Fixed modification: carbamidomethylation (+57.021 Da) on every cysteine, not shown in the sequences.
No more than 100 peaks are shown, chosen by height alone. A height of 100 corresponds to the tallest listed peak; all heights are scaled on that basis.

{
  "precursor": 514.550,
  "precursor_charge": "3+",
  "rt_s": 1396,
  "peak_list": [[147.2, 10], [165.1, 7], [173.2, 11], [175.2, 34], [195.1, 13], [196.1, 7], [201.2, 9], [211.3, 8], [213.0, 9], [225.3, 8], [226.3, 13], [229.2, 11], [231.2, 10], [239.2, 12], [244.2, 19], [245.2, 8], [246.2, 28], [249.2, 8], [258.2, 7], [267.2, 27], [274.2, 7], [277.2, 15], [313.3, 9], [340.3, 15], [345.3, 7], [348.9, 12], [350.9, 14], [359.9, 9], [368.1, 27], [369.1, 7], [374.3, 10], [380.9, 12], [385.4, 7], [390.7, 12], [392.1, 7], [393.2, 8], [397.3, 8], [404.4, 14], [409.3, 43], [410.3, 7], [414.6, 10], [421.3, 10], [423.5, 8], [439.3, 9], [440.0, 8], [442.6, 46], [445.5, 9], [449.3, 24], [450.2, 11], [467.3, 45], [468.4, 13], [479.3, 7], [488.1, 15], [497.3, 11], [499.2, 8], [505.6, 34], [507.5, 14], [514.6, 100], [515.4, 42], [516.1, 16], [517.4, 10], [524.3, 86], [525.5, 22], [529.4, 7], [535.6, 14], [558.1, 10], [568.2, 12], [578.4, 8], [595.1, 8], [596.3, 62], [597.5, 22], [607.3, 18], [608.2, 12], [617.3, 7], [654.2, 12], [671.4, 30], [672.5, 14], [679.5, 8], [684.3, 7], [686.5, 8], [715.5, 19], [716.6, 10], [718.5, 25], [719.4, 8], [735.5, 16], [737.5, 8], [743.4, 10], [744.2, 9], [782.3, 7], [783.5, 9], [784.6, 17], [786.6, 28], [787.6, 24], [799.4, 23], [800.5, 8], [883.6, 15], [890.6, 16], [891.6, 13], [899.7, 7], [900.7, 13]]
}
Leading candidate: HETVEM(+15.99)QM(+15.99)DYAR
Probability correct: 0.99
PTMs: oxidation on M6 and oxidation on M8
Molecular formula: C62H96N18O24S2
Explained intensity: 36%
Protein's organism: Deinococcus radiodurans
Measured neutral mass: 1540.628 Da
Assigned peaks:
mz,ion
175.2,y1
229.2,y2-NH3
239.2,a2
246.2,y2
249.2,b2-H2O
267.2,b2
340.3,a3
368.1,b3
369.1,b3 13C
409.3,y3
410.3,y3 13C
449.3,b4-H2O
467.3,b4
468.4,b4 13C
524.3,y4
525.5,y4 13C
596.3,b5
597.5,b5 13C
671.4,y5
672.5,y5 13C
743.4,b6
799.4,y6
800.5,y6 13C

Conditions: Proteolytic enzyme: trypsin. Fragmentation method: HCD. Expect fragment mass errors of up to 0.5 m/z.